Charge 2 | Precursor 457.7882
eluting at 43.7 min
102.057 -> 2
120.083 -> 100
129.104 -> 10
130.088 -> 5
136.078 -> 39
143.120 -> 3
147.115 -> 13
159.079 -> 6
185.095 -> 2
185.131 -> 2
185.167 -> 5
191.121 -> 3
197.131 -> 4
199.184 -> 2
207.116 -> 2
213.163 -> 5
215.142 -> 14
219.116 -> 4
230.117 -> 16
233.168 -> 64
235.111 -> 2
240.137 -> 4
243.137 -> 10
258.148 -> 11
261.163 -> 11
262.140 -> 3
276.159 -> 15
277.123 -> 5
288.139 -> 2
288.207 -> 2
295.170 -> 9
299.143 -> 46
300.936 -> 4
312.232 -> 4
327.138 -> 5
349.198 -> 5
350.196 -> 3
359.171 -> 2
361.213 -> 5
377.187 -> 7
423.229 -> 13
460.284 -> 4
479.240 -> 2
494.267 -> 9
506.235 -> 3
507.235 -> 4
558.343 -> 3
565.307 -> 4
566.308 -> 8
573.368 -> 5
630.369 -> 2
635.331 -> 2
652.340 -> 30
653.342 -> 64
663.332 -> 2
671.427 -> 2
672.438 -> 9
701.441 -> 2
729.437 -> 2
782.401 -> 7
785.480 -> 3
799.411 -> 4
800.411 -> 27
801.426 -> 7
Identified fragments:
147.12	y1 +K
262.14	y2 +D
361.21	y3 +V
460.28	y4 +V
573.37	y5 +I
672.44	y6 +V
243.14	b2 +LE
129.10	y1-18
130.09	y1-17
215.14	a2
102.06	immonium E
Call: LEVIVVDK [90%]
PTMs: none | Precursor error: +14.7 ppm | Matched intensity: 12% | Bond coverage: 6 of 7 | Order not shown by the fragments: L1-E2

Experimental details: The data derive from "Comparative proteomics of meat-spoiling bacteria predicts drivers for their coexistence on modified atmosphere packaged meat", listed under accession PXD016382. Recorded for this sample: material: bacterial cells; medium: meat simulation medium; time: exponential growth phase. Proteins were proteolysed with trypsin. Fragment spectra were generated by HCD and measured on Q Exactive HF-X.